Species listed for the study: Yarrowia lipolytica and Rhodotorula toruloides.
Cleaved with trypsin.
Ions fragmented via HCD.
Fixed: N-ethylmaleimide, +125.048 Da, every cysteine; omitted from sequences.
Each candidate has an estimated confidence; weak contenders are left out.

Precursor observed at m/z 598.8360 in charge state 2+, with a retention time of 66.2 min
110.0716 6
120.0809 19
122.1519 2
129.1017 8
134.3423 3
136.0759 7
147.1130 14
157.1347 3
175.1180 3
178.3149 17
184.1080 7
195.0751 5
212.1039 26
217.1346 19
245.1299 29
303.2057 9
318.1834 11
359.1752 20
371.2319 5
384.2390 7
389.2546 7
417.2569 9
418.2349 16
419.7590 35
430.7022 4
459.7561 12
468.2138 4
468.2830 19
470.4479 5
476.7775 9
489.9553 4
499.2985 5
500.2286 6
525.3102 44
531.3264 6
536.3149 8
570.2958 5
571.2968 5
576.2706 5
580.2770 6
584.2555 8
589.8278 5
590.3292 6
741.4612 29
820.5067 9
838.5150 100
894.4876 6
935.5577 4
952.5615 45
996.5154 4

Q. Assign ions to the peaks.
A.
147.1130 y1
303.2057 y3
418.2349 y4
531.3264 y5
741.4612 y7
371.2319 y7++
838.5150 y8
419.7590 y8++
952.5615 y9
476.7775 y9++
525.3102 y10++
245.1299 b2
359.1752 b3
894.4876 b8
820.5067 y8-H2O
217.1346 a2
589.8278 precursor-H2O++
590.3292 precursor-NH3++
184.1080 int. PN-CO
212.1039 int. PN
536.3149 int. PPLLD
120.0809 immonium F

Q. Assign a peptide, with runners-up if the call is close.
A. FPNPPLLDGVK, very strong, 99%

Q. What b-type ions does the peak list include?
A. b2, b3 and b8.

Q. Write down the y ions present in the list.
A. y1, y3, y4, y5, y7, y8, y9 and y10.